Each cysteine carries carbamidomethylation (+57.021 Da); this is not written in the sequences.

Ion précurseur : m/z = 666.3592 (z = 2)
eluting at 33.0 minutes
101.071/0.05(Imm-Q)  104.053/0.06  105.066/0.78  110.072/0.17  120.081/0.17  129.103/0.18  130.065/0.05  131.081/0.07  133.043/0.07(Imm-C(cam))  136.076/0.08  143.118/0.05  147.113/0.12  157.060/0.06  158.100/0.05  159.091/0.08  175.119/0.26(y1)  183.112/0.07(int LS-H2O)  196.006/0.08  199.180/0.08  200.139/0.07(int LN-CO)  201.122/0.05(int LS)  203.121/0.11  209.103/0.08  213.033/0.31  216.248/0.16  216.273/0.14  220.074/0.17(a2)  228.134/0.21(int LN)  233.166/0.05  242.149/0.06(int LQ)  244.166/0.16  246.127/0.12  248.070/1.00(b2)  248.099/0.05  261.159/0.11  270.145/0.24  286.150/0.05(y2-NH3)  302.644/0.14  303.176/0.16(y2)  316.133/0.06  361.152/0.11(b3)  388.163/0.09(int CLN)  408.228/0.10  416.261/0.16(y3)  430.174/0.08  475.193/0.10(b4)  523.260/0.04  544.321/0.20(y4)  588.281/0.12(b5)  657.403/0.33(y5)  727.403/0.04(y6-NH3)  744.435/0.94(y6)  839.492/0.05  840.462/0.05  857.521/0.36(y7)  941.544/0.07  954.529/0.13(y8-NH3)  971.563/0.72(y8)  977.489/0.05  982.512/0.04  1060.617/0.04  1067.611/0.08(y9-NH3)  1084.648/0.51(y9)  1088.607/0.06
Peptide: SCLNLSLQLQR 0.99
PTMs: only the fixed ones
Chemical formula: C55H98N18O18S
Calculated mass: 1330.7027 Da
Error: +0.8 ppm
Matched intensity: 58%
Bonds covered: 9 of 10
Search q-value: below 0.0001

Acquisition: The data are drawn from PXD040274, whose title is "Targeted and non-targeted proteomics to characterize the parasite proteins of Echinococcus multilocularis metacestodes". Taxonomy: Echinococcus multilocularis. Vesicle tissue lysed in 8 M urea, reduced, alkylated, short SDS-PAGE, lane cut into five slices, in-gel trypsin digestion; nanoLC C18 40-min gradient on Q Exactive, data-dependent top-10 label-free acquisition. Experimental condition: material: metacestode vesicle tissue; method: nanoLC C18, Q Exactive, data-dependent label-free. Peptides were generated by digestion with trypsin. For these spectra the fragmentation method was HCD.